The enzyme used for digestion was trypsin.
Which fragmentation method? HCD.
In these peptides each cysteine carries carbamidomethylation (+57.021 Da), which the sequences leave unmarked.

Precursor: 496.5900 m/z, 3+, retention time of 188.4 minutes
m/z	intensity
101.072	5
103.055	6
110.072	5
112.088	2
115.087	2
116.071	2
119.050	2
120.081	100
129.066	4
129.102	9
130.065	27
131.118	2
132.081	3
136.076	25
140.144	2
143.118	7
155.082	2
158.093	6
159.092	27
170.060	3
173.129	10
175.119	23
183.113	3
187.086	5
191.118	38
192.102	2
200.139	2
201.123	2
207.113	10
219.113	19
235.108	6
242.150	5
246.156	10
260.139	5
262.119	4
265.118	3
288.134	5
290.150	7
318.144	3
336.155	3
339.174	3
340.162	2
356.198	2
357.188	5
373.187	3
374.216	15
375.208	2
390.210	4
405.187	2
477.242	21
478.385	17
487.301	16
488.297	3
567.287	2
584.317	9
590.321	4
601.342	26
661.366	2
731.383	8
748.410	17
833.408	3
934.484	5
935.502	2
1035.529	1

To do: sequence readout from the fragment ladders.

Precursor m/z 496.5900, charge 3+, neutral mass 1486.748 Da.

From a start of water plus a proton (19.018), the y ions read from the C-terminal end:
y1 175.119: +156.101 = R
y2 246.156: +71.037 = A
y3 374.216: +128.060 = Q
y4 487.301: +113.085 = L/I
y5 601.342: +114.041 = N
y6 748.410: +147.068 = F
y7 934.484: +186.074 = W
y8 1035.529: +101.045 = T
Beyond the last y ion, up to the whole peptide (MH+): 452.23 = a stretch that the mass alone does not identify

b ions, from the N-terminus, starting at a proton (1.007):
b2 219.113: +218.106 = possibly A + F (order not shown)
b3 290.150: +71.037 = A

Across the two ladders, b 290.150 to the complement of y 1035.529: 163.08 = Y

So far the sequence reads [218.106]AYTWFNLQAR, with masses in place of the unread parts. I and L are not distinguished.

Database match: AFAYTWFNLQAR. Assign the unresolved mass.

- AF: calculated 218.106, observed 218.106
Peptide mass: 1486.736 Da (calculated).

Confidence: 0.90
Peak annotations: 175.119 is y1; 246.156 is y2; 374.216 is y3; 487.301 is y4; 601.342 is y5; 748.410 is y6; 934.484 is y7; 1035.529 is y8; 219.113 is b2; 290.150 is b3; 158.093 is y1-NH3; 357.188 is y3-NH3; 584.317 is y5-NH3; 731.383 is y6-NH3; 191.118 is a2; 207.113 is int AY-CO; 235.108 is int AY; 242.150 is int LQ; 260.139 is int TW-CO; 262.119 is int FN; 265.118 is int YT; 288.134 is int TW; 318.144 is int AYT-H2O; 336.155 is int AYT; 101.072 is imm(Q); 112.088 is imm(R-NH3); 120.081 is imm(F); 136.076 is imm(Y); 159.092 is imm(W)
Probable second peptide in the scan: GLLQQIGDALSSQR [z=3] - 390.210 is y3; 477.242 is y4; 661.366 is y6; 833.408 is y8